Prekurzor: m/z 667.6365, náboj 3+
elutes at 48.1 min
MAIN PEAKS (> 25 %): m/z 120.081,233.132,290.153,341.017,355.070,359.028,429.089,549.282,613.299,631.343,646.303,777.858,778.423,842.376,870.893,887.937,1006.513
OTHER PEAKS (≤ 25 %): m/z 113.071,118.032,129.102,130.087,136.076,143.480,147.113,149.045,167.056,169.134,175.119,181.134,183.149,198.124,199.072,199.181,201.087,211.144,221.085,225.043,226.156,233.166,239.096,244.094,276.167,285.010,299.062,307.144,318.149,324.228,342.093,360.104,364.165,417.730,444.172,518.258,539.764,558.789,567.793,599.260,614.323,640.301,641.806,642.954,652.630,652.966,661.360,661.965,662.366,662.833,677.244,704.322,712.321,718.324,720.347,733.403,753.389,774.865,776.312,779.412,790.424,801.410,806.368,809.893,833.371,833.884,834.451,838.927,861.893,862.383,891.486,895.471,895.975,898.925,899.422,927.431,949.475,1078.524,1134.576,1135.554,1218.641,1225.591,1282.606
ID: [Carbamidomethyl]-M[Oxidation]LEDDVFEDTANKIC[Carbamidomethyl]K (leaning)
Precursor neutral mass: 1999.888 Da
Interpreted peaks: 120.081 (immonium F); 129.102 (y1-H2O); 130.087 (y1-NH3); 147.113 (y1); 290.153 (a2); 307.144 (y2); 318.149 (b2); 342.093 (internal-EDD-H2O); 360.104 (internal-EDD); 417.730 (y7++); 539.764 (y9++); 613.299 (y10++); 646.303 (precursor-CH4SO+++); 661.965 (precursor-NH3+++); 662.366 (y5); 662.833 (y11++); 677.244 (b5); 720.347 (y12++); 733.403 (y6); 776.312 (b6); 777.858 (y13++); 833.371 (y14-H2O++); 834.451 (y7); 842.376 (y14++); 898.925 (y15++); 899.422 (y15++ 13C); 949.475 (y8); 1078.524 (y9); 1225.591 (y10)

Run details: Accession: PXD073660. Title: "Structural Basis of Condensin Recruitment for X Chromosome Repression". Organism: Caenorhabditis elegans. Digest: trypsin. Data acquired on Orbitrap Ascend.